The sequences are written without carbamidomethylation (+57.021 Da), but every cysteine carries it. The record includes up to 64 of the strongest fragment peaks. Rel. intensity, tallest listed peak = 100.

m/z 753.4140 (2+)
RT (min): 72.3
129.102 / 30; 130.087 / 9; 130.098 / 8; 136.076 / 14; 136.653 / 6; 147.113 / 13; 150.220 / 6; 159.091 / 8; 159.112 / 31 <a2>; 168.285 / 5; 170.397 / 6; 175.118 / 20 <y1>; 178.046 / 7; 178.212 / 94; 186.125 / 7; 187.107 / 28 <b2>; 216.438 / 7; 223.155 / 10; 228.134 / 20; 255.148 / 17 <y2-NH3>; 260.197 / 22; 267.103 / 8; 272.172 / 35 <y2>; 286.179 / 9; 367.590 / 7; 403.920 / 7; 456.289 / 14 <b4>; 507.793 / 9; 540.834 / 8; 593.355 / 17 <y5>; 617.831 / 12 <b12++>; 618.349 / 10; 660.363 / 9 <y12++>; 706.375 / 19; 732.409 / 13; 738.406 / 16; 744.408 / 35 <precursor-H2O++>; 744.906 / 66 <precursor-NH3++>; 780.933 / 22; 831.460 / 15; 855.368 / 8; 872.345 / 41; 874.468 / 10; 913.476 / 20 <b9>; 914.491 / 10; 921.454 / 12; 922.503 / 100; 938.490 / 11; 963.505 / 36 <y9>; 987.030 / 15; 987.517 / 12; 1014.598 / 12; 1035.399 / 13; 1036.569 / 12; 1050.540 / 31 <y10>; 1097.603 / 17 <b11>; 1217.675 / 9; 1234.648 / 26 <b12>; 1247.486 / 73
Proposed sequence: VSLRSPSGEALHPR
Match confidence: very strong
Modifications: none
Elemental formula: C64H108N22O20
Bonds covered: 7 of 13
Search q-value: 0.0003
Order taken from the database: V1-S2, L3-R4, P6-E9, A10-L11

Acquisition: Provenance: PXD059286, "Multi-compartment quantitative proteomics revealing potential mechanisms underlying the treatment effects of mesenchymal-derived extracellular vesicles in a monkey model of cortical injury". The sample was prepared from Macaca mulatta. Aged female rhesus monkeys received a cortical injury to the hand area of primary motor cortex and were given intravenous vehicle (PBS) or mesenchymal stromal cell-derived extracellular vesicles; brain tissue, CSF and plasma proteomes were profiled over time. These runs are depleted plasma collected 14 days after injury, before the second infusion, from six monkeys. Protein digestion was performed with trypsin. Spectra were recorded on Orbitrap Fusion Lumos using HCD fragmentation.